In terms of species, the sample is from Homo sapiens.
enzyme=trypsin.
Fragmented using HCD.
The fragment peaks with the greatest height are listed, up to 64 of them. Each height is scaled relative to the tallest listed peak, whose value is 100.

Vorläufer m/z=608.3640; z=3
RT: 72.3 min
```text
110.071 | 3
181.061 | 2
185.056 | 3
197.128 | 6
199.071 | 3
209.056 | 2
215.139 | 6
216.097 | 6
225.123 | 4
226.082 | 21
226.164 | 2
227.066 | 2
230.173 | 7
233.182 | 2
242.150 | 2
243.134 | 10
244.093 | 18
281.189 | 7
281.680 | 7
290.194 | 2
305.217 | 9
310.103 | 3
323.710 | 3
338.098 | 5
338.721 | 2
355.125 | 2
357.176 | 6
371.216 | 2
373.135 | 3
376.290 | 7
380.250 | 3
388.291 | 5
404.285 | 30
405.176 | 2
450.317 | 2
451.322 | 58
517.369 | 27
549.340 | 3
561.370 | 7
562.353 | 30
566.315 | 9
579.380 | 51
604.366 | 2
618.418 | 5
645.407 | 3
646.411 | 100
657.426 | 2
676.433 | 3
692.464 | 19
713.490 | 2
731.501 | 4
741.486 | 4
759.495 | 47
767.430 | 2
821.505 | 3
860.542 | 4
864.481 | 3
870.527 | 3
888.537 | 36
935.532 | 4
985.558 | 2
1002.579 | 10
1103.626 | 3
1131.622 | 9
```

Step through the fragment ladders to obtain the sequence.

The precursor's neutral mass is 1822.070 Da, given m/z 608.3640 and charge 3+.

We read the y series from the C-terminus, starting from water plus a proton (19.018):
y1 451.322: +432.304 = K(+304.21)
y2 579.380: +128.058 = Q
y3 692.464: +113.084 = L/I
y4 821.505: +129.041 = E
From the last y ion to the intact peptide (MH+): 1001.57 = residues not identified by this step

b ions in order from the N-terminus, measured from a proton (1.007):
b1 404.285: +403.278 = V with the terminal +304.21
b2 517.369: +113.084 = L/I
b3 646.411: +129.042 = E
b4 759.495: +113.084 = L/I
b5 888.537: +129.042 = E
b6 1002.579: +114.042 = N
b7 1131.622: +129.043 = E
MH+ minus water minus the last b ion: 673.44 = residues not identified by this step

The matching sequence is [+304.2071]-VLELENELQK[+304.2071], which has a calculated mass of 1822.070 Da. The mass differences alone cannot distinguish L from I.

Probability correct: 0.99
Labelled peaks: 646.41 is b3 | 451.32 is y1 | 579.38 is y2 | 759.50 is b4 | 888.54 is b5 | 404.29 is b1 | 562.35 is y2-NH3 | 517.37 is b2 | 226.08 is internal-EN-H2O | 692.46 is y3 | 244.09 is internal-EN | 1002.58 is b6 | 243.13 is internal-LE | 305.22 is cleaved tag | 1131.62 is b7 | 281.68 is y2-NH3 2+ | 561.37 is y2-H2O | 376.29 is a1 | 215.14 is internal-LE-CO | 357.18 is internal-LEN | 216.10 is internal-EN-CO | 618.42 is a3 | 731.50 is a4 | 860.54 is a5 | 225.12 is internal-LE-H2O | 741.49 is b4-H2O | 821.51 is y4 | 1103.63 is a7 | 870.53 is b5-H2O | 373.14 is internal-ENE | 242.15 is internal-LQ | 290.19 is y2 2+ | 355.13 is internal-ENE-H2O | 226.16 is y1 2+ | 985.56 is b6-NH3